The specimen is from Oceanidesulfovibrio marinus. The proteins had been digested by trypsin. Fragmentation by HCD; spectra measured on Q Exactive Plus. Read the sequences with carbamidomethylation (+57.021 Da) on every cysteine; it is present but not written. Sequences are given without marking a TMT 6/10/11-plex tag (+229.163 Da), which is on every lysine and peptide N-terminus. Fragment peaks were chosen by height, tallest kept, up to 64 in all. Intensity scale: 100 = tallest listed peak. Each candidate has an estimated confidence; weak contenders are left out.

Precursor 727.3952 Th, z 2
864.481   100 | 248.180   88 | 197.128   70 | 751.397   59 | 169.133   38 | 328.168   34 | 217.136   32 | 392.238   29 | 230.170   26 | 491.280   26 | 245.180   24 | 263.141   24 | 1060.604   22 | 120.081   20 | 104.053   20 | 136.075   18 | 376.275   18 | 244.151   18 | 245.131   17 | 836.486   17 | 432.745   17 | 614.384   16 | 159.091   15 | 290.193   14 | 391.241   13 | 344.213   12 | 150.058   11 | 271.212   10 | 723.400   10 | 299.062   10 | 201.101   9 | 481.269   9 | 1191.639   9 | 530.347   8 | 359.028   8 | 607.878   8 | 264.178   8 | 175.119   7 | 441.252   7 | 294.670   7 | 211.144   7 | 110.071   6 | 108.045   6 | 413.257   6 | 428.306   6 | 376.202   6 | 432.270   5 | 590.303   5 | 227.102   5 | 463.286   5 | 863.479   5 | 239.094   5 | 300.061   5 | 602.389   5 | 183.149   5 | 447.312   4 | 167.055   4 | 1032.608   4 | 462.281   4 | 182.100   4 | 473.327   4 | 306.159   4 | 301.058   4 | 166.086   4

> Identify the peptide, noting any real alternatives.
NFPYIPVMIM
Reliability: 99%

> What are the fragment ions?
* 150.058 = y1
* 263.141 = y2
* 590.303 = y5
* 344.213 = b1
* 491.280 = b2
* 751.397 = b4
* 864.481 = b5
* 1060.604 = b7
* 1191.639 = b8
* 245.131 = y2-H2O
* 463.286 = a2
* 723.400 = a4
* 836.486 = a5
* 1032.608 = a7
* 328.168 = internal PVM
* 441.252 = internal IPVM
* 104.053 = Imm-M
* 120.081 = Imm-F
* 136.075 = Imm-Y
* 230.170 = whole tag

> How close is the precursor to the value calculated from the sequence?
The deviation from the calculated m/z of 727.3929 is +3.2 ppm.

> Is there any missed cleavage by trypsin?
No site was missed.

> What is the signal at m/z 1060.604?
The annotation at m/z 1060.604 is b7, which stands for the first 7 residues (NFPYIPV), charge 1+.